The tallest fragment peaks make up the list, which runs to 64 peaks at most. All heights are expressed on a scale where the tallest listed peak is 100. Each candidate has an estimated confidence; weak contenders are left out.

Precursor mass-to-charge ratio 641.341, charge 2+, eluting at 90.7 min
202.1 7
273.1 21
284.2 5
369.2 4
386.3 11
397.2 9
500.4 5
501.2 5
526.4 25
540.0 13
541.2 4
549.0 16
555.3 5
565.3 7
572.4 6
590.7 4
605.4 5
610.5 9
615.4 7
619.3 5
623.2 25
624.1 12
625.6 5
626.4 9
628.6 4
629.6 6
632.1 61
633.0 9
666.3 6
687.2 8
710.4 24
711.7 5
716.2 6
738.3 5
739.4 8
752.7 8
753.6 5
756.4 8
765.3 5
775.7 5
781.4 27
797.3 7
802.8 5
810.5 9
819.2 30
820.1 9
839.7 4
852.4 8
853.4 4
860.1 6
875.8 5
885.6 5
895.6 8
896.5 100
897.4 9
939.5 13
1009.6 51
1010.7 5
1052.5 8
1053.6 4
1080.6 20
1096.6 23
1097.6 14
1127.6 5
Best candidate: NSAIDAALELEK[+8.0142] (confidence 99%)
Formula: C48[13C]6H92N12[15N]2O21; Calculated monoisotopic mass: 1280.6703 Da; Matched intensity: 56%; From protein: Pyridine nucleotide-disulphide oxidoreductase (NWMN_1388, A0A0H3K8L5); Protein positions: 166-177; Neutral mass: 1280.667 Da; Residues the ladder does not order: N1-S2, A7-L8
Labelled peaks: 202.1 -> b2 | 273.1 -> b3 | 284.2 -> y2 | 369.2 -> b4-NH3 | 386.3 -> b4 | 397.2 -> y3 | 501.2 -> b5 | 526.4 -> y4 | 555.3 -> b6-NH3 | 572.4 -> b6 | 615.4 -> a7 | 632.1 -> p-H2O^2+ | 710.4 -> y6 | 738.3 -> b8-H2O | 739.4 -> b8-NH3 | 756.4 -> b8 | 781.4 -> y7 | 885.6 -> b9 | 896.5 -> y8 | 897.4 -> y8 iso1 | 1009.6 -> y9 | 1010.7 -> y9 iso1 | 1080.6 -> y10 | 1127.6 -> b11

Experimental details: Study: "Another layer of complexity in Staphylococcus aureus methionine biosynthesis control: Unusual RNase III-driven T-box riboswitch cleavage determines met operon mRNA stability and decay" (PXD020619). The sample originates from Staphylococcus aureus subsp. aureus str. Newman. Enzymatic digestion was performed using trypsin. Ion dissociation was performed by CID. Fragment m/z values are accurate only to about 0.5.